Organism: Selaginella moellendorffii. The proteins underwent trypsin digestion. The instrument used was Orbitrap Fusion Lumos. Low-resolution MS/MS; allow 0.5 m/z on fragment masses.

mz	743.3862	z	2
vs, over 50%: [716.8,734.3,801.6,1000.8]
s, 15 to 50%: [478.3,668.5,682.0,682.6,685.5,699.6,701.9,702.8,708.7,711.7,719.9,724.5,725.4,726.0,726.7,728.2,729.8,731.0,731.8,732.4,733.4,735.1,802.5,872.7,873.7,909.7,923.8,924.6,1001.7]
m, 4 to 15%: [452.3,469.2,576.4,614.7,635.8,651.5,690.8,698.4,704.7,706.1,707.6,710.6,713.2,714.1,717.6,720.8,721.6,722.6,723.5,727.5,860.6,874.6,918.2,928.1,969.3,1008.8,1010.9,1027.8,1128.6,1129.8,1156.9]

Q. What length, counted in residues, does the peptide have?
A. A total of 14 residues.

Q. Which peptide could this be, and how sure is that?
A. {"TNNGVQAPLLSSER": "99%"}

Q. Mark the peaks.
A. 478.3 is y4, 704.7 is y6 +LL, 801.6 is y7 +P, 872.7 is y8 +A, 1000.8 is y9 +Q, 1156.9 is y11 +GV, 685.5 is b7, 1008.8 is b10 +PLL, 469.2 is b5-NH3, 668.5 is b7-NH3, 734.3 is p-H2O 2+, 802.5 is y7 13C, 873.7 is y8 13C, 1001.7 is y9 13C

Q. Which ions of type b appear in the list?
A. b7 and b10.

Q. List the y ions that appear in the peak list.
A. y4, y6, y7, y8, y9 and y11.

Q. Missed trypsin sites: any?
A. Missed cleavages: none.